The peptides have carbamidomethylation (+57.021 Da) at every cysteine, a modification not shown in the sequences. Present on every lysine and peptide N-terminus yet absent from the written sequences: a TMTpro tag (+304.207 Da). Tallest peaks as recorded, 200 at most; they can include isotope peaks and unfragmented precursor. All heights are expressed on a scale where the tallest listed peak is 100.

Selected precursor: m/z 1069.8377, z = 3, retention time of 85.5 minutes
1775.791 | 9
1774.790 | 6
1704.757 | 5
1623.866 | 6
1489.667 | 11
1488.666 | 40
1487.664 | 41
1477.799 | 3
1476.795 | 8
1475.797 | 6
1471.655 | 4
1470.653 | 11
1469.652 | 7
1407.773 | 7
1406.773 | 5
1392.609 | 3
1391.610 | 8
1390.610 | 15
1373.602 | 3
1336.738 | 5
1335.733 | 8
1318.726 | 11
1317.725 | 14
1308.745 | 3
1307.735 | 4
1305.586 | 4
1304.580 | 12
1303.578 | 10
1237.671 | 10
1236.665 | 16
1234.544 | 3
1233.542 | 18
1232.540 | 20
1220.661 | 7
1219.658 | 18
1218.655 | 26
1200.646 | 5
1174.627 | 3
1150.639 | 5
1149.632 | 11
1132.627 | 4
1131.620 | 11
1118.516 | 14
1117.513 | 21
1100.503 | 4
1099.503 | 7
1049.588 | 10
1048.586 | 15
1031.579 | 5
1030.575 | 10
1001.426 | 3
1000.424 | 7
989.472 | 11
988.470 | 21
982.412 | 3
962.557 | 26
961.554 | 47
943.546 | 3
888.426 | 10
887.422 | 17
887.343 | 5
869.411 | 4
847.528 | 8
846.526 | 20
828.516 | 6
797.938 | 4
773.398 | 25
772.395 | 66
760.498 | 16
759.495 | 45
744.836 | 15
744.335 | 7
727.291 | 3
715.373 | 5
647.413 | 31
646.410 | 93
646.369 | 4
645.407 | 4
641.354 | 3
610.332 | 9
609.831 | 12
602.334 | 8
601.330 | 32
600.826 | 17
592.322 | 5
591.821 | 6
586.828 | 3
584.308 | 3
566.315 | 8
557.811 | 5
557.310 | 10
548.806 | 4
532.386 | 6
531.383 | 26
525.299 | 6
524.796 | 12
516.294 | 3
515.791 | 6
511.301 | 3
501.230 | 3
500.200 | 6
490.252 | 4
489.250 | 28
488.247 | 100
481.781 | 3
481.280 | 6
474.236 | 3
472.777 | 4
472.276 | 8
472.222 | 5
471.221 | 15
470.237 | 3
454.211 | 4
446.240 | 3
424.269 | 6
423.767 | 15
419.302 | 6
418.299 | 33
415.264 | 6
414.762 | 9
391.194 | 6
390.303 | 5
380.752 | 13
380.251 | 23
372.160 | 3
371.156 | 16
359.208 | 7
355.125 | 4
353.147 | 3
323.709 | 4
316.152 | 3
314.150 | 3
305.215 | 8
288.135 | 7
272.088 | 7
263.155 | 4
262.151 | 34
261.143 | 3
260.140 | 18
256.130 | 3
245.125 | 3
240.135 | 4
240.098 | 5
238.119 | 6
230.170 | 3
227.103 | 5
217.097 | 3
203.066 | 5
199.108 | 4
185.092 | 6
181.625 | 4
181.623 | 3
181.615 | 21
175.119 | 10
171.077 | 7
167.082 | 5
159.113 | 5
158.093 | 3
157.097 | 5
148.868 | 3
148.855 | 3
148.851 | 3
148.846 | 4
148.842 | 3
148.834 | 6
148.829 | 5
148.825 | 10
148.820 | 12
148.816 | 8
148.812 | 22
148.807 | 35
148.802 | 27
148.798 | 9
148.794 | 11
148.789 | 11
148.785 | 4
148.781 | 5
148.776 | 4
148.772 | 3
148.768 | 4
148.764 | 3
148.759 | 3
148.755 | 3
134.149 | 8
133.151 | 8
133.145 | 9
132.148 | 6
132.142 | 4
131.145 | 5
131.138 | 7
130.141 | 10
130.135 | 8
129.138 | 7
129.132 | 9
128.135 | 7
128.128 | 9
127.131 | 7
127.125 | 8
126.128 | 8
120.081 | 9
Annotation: 175.119 (y1); 262.151 (y2); 391.194 (y3); 488.247 (y4); 601.330 (y5); 715.373 (y6); 772.395 (y7); 887.422 (y8); 988.470 (y9); 1117.513 (y10); 1232.540 (y11); 1303.578 (y12); 1390.610 (y13); 1487.664 (y14); 744.335 (y14^2+); 418.299 (b1); 531.383 (b2); 646.410 (b3); 759.495 (b4); 846.526 (b5); 961.554 (b6); 1048.586 (b7); 1149.632 (b8); 1236.665 (b9); 1335.733 (b10); 1406.773 (b11); 158.093 (y1-17); 245.125 (y2-17); 470.237 (y4-18); 471.221 (y4-17); 584.308 (y5-17); 869.411 (y8-18); 1099.503 (y10-18); 1469.652 (y14-18); 1774.790 (y17-98); 828.516 (b5-18); 943.546 (b6-18); 1030.575 (b7-18); 1131.620 (b8-18); 1218.655 (b9-18); 1317.725 (b10-18); 1475.797 (b12-98); 390.303 (a1); 1307.735 (a10); 157.097 (internal PS-28); 167.082 (internal PS-18); 185.092 (internal PS); 199.108 (internal PE-28); 203.066 (internal SD); 227.103 (internal PE); 238.119 (internal PSA-18); 256.130 (internal PSA); 316.152 (internal DLS); 371.156 (internal PSAD); 500.200 (internal PSADE); 120.081 (imm(F)); 305.215 (whole tag); 126.128 (tag reporter); 127.125 (tag reporter); 127.131 (tag reporter); 128.128 (tag reporter); 128.135 (tag reporter); 129.132 (tag reporter); 129.138 (tag reporter); 130.135 (tag reporter); 130.141 (tag reporter); 131.138 (tag reporter); 131.145 (tag reporter); 132.142 (tag reporter); 132.148 (tag reporter); 133.145 (tag reporter); 133.151 (tag reporter); 134.149 (tag reporter); 263.155 (y2 13C); 372.160 (internal PSAD 13C); 419.302 (b1 13C); 472.222 (y4-17 13C); 489.250 (y4 13C); 490.252 (y4 13C2); 532.386 (b2 13C); 602.334 (y5 13C); 647.413 (b3 13C); 760.498 (b4 13C); 773.398 (y7 13C); 847.528 (b5 13C); 888.426 (y8 13C); 962.557 (b6 13C); 989.472 (y9 13C); 1031.579 (b7-18 13C); 1049.588 (b7 13C); 1100.503 (y10-18 13C); 1118.516 (y10 13C); 1132.627 (b8-18 13C); 1150.639 (b8 13C); 1219.658 (b9-18 13C); 1220.661 (b9-18 13C2); 1233.542 (y11 13C); 1234.544 (y11 13C2); 1237.671 (b9 13C); 1304.580 (y12 13C); 1305.586 (y12 13C2); 1308.745 (a10 13C); 1318.726 (b10-18 13C); 1336.738 (b10 13C); 1391.610 (y13 13C); 1392.609 (y13 13C2); 1407.773 (b11 13C); 1470.653 (y14-18 13C); 1471.655 (y14-18 13C2); 1476.795 (b12-98 13C); 1477.799 (b12-98 13C2); 1488.666 (y14 13C); 1489.667 (y14 13C2); 1775.791 (y17-98 13C)
First choice: LLDLSDSTSVAS(+79.97)FPSADETDGNLPESR - firm
Molecular formula: C126[13C]7H213N32[15N]2O55P; Theoretical neutral mass: 3206.4829 Da; Intensity explained: 71%; Bond coverage: 25 of 26; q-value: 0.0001; Protein match: Rho-associated protein kinase 1 (Rock1, P70335); Residues: 1094-1120; Protein's organism: Mus musculus; Residues whose order the peaks leave open: S12-F13

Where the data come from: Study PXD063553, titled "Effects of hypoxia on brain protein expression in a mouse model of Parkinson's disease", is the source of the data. In terms of species, the sample is from Mus musculus. The sample: strain: C57BL/6J; material: substantia nigra; extract: phosphopeptide enrichment (Fe-NTA); method: TMTpro multiplex, Orbitrap LC-MS/MS; mixed conditions: alpha-synuclein monomer or preformed fibril injection, normoxia (21% oxygen) or hypoxia (11% oxygen). Digestion was done with trypsin. Method used for fragmentation: HCD.